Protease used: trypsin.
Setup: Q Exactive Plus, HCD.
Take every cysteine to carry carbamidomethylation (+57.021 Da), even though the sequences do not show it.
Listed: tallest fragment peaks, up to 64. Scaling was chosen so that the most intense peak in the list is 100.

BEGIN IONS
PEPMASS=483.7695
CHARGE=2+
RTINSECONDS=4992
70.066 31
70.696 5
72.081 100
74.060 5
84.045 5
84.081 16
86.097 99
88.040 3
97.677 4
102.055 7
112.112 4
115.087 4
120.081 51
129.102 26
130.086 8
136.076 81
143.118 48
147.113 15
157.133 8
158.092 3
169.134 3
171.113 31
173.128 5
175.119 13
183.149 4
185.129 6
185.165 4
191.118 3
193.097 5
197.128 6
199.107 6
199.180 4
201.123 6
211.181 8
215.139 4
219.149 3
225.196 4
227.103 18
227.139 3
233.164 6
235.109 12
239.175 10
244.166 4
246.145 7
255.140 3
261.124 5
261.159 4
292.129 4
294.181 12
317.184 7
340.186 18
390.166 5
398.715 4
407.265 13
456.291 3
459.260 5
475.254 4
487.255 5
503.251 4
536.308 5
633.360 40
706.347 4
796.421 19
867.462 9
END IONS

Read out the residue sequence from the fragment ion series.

At charge 2+, a precursor m/z of 483.7695 gives a neutral mass of 965.524 Da.

In the y series, reading runs from the C-terminus and begins at water plus a proton (19.018):
y1 147.113: +128.095 = K
y2 294.181: +147.068 = F
y3 407.265: +113.084 = L/I
y4 536.308: +129.043 = E
y5 633.360: +97.052 = P
y6 796.421: +163.061 = Y
y7 867.462: +71.041 = A
Taking the last y ion from MH+ leaves 99.07 = V

The match is the peptide VAYPELFK. Its calculated mass is 965.522 Da. The steps do not tell L from I, so the letters chosen there are not shown by the ladders.

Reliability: 0.99
Labelled peaks: P immonium at 70.066, V immonium at 72.081, E-H2O immonium at 84.045, K-NH3 immonium at 84.081, L/I immonium at 86.097, E immonium at 102.055, F immonium at 120.081, y1-H2O at 129.102, y1-NH3 at 130.086, Y immonium at 136.076, a2 at 143.118, y1 at 147.113, b2 at 171.113, int(PE-CO) at 199.107, int(PE) at 227.103, int(LF-CO) at 233.164, int(AY) at 235.109, int(YP) at 261.124, int(LF) at 261.159, y2 at 294.181, y5++ at 317.184, int(PEL) at 340.186, int(YPE) at 390.166, y6++ at 398.715, y3 at 407.265, prec-NH3++ at 475.254, int(PELF) at 487.255, int(YPEL) at 503.251, y4 at 536.308, y5 at 633.360, y6 at 796.421, y7 at 867.462